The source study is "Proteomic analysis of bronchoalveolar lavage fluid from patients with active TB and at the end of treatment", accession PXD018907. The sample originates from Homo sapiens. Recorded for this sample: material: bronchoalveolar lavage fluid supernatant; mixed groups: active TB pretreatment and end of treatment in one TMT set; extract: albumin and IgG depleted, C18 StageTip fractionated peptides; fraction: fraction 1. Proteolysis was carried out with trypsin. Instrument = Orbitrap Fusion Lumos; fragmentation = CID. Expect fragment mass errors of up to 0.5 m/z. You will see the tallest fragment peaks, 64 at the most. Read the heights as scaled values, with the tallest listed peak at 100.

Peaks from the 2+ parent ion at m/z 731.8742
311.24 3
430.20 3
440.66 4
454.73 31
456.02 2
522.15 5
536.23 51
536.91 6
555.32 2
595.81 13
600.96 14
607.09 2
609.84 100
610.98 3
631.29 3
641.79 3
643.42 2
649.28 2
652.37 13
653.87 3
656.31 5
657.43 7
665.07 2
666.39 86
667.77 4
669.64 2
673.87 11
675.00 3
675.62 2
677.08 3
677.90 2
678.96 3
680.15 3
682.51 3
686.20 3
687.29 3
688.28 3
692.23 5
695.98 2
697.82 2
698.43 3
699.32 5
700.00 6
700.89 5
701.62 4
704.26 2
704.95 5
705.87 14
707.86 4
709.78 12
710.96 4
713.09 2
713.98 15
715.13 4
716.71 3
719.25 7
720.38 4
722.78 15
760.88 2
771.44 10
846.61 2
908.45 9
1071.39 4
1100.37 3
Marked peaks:
555.32 y4
692.23 y5
430.20 b2
656.31 b4
771.44 b5
908.45 b6
454.73 b6 2+
1071.39 b7
536.23 b7 2+
609.84 b8 2+
666.39 b9 2+
600.96 b8-H2O 2+
722.78 p-H2O 2+
Candidates, best first:
1. [+229.1629]-AEPEDHYFLL, secure
Intensity explained: 59%; Bonds covered: 7 of 9; From protein: Actin-related protein 3 (ACTR3, P61158); Location: 103-112; Species: Homo sapiens; Residues whose order the peaks leave open: A1-E2, P3-E4